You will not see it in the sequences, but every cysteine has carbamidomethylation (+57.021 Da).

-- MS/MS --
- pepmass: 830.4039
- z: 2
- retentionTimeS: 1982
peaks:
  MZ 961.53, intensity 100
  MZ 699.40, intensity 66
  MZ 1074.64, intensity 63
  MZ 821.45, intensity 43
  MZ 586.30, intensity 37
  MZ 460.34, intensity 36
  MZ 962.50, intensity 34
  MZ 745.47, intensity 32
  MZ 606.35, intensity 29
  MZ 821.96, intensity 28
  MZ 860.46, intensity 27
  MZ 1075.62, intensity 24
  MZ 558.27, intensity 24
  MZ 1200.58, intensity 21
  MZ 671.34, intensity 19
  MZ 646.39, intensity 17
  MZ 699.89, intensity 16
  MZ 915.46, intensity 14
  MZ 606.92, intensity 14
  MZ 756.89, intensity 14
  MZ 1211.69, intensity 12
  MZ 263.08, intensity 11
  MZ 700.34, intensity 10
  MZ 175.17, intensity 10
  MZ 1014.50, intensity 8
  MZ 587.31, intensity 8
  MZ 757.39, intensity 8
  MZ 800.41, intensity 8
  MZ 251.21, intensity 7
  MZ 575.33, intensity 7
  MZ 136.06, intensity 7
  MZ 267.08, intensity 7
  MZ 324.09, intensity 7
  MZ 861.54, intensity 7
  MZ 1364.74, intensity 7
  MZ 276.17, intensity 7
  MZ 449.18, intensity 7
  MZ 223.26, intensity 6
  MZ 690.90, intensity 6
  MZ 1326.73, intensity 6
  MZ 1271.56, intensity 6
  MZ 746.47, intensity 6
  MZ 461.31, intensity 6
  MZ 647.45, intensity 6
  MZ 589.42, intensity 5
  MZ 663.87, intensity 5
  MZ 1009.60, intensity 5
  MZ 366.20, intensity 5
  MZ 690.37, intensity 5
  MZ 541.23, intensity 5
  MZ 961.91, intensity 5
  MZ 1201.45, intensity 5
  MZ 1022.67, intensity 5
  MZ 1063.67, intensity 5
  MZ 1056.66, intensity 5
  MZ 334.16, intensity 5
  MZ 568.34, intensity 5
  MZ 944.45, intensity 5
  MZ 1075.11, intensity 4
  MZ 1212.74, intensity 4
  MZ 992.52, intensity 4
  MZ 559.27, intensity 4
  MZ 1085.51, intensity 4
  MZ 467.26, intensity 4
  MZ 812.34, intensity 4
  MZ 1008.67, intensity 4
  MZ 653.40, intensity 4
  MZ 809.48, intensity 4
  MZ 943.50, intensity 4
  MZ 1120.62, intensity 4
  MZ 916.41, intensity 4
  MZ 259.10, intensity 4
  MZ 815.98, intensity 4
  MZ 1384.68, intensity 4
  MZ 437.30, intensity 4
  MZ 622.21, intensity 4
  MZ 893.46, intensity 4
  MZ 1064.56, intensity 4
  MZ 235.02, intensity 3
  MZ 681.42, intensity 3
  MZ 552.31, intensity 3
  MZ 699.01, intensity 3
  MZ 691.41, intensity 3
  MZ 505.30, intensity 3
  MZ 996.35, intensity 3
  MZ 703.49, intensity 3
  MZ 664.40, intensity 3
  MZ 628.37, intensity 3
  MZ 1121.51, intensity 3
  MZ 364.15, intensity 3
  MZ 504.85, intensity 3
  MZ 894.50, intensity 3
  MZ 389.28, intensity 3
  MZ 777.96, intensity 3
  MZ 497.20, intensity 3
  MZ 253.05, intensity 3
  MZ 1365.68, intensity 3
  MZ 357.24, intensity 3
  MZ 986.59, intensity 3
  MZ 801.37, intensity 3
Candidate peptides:
* FDADHLTDVADAITR, 99%
PTMs: none; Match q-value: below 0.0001; Stretches of unproven order: none
Marked peaks:
  175.17 y1
  263.08 b2
  276.17 y2
  334.16 b3
  389.28 y3
  449.18 b4
  460.34 y4
  461.31 y4 13C
  558.27 a5
  568.34 b5-H2O
  575.33 y5
  586.30 b5
  587.31 b5 13C
  606.35 y11++
  628.37 y6-H2O
  646.39 y6
  647.45 y6 13C
  663.87 y12++
  671.34 a6
  681.42 b6-H2O
  699.40 b6
  745.47 y7
  746.47 y7 13C
  756.89 y14++
  800.41 b7
  801.37 b7 13C
  821.45 parent-H2O++
  860.46 y8
  861.54 y8 13C
  915.46 b8
  916.41 b8 13C
  943.50 y9-H2O
  961.53 y9
  1014.50 b9
  1056.66 y10-H2O
  1074.64 y10
  1085.51 b10
  1200.58 b11
  1201.45 b11 13C
  1211.69 y11
  1212.74 y11 13C
  1271.56 b12
  1326.73 y12
  1384.68 b13

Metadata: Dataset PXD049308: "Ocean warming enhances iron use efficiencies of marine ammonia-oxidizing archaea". The analysed material came from Nitrosopumilus maritimus SCM1. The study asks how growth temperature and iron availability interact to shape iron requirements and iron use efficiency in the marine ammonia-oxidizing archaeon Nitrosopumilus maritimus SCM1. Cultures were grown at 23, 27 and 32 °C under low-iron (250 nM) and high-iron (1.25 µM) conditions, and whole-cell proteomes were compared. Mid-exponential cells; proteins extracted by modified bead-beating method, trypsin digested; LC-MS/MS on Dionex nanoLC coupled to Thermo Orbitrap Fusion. Recorded for this sample: strain: SCM1; material: whole cells; medium: trace metal clean medium with 1 mM ammonia. Peptides were produced with trypsin as the protease. Source instrument: Orbitrap Fusion. Expect fragment mass errors of up to 0.5 m/z.